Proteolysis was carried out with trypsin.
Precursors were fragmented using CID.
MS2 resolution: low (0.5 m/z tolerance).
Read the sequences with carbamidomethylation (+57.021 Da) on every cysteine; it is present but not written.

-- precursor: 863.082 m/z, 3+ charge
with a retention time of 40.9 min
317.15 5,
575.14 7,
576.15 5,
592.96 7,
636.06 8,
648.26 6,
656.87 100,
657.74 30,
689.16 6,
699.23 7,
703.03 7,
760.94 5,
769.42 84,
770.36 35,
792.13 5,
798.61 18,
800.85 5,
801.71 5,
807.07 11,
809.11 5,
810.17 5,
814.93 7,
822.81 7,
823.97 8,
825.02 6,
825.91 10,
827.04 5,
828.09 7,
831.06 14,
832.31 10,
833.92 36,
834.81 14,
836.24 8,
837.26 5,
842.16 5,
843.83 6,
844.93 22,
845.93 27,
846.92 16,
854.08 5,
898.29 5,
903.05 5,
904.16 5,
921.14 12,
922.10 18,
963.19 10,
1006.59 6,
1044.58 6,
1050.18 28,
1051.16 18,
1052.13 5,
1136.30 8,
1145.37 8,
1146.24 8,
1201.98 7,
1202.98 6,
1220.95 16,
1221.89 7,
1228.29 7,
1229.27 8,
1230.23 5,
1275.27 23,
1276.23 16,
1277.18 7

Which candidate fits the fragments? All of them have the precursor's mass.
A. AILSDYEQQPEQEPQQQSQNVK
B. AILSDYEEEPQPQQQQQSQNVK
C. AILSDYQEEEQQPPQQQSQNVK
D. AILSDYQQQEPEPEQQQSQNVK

B

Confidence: confident, 99%
Fragment annotation:
mz,ion
656.87,y11^2+
769.42,y13^2+
833.92,y14^2+
1050.18,b9 or b18^2+
1275.27,b11
1276.23,b11 iso1
1220.95,b21^2+
831.06,y7
921.14,b8
963.19,y16^2+
1145.37,y19^2+
1201.98,y20^2+
575.14,y5
703.03,y6
898.29,y15^2+
792.13,b7